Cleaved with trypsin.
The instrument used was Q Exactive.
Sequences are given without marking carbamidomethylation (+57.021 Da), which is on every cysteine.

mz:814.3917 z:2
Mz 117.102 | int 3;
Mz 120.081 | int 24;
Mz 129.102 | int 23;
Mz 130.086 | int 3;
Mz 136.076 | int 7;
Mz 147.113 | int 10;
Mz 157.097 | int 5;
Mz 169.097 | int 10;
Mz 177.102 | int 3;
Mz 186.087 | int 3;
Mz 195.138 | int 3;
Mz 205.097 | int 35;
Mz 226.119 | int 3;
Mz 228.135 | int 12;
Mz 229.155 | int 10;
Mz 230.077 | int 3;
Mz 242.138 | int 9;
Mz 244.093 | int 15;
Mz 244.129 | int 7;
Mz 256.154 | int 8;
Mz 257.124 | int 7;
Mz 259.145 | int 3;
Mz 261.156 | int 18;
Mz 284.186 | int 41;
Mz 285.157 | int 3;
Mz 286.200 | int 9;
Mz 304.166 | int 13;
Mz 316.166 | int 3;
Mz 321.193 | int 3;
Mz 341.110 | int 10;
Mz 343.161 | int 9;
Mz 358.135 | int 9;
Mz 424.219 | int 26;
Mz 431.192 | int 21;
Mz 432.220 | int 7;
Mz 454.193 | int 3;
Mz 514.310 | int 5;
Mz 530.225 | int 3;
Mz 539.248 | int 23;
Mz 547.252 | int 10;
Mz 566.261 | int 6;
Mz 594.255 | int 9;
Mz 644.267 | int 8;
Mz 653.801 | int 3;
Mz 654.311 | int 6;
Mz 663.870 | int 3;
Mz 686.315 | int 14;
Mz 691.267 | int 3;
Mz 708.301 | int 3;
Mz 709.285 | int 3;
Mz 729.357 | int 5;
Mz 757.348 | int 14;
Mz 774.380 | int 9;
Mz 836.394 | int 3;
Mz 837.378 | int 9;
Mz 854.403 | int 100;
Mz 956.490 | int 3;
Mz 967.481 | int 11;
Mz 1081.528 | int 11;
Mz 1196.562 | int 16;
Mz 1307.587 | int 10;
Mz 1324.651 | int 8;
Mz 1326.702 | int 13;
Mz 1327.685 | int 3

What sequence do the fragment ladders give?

In neutral form, the 2+ precursor at m/z 814.3917 has a mass of 1626.769 Da.

The y series is read from the C-terminus and starts from water plus a proton (19.018):
y1 147.113: +128.095 = K
y2 261.156: +114.043 = N
y3 424.219: +163.063 = Y
y4 539.248: +115.029 = D
y5 686.315: +147.067 = F
y6 757.348: +71.033 = A
y7 854.403: +97.055 = P
y8 967.481: +113.078 = L/I
y9 1081.528: +114.047 = N
y10 1196.562: +115.034 = D
The gap from the last y ion to the whole peptide (MH+) is 431.21, which corresponds to a gap, not read here

b ions in order from the N-terminus, measured from a proton (1.007):
b2 205.097: +204.090 = a gap (could be F + G, in either order)
b3 304.166: +99.069 = V
b4 432.220: +128.054 = Q
b5 547.252: +115.032 = D
b7 774.380: +227.128 = a gap (could be A + R, or L/I + N, or Q + V, in either order)

Result: {204.090}VQDNLPAFDYNK, incomplete where a mass is shown. I and L are not distinguished.

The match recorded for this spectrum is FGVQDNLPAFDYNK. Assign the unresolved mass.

204.090 Da is FG, whose residues add up to 204.090.
The peptide's calculated mass is 1626.768 Da.

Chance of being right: 99%
Marked peaks:
| m/z | ion |
|---|---|
| 147.113 | y1 |
| 261.156 | y2 |
| 424.219 | y3 |
| 539.248 | y4 |
| 686.315 | y5 |
| 757.348 | y6 |
| 854.403 | y7 |
| 967.481 | y8 |
| 1081.528 | y9 |
| 1196.562 | y10 |
| 205.097 | b2 |
| 304.166 | b3 |
| 432.220 | b4 |
| 547.252 | b5 |
| 774.380 | b7 |
| 129.102 | y1-H2O |
| 130.086 | y1-NH3 |
| 244.129 | y2-NH3 |
| 836.394 | y7-H2O |
| 837.378 | y7-NH3 |
| 1307.587 | y11-NH3 |
| 653.801 | y11-H2O++ |
| 530.225 | b5-NH3 |
| 644.267 | b6-NH3 |
| 177.102 | a2 |
| 157.097 | internal GV |
| 169.097 | internal PA |
| 228.135 | internal VQ |
| 230.077 | internal DN |
| 244.093 | internal QD |
| 285.157 | internal GVQ |
| 316.166 | internal PAF |
| 343.161 | internal VQD |
| 358.135 | internal QDN |
| 431.192 | internal PAFD |
| 594.255 | internal PAFDY |
| 708.301 | internal PAFDYN |
| 120.081 | Imm-F |
| 136.076 | Imm-Y |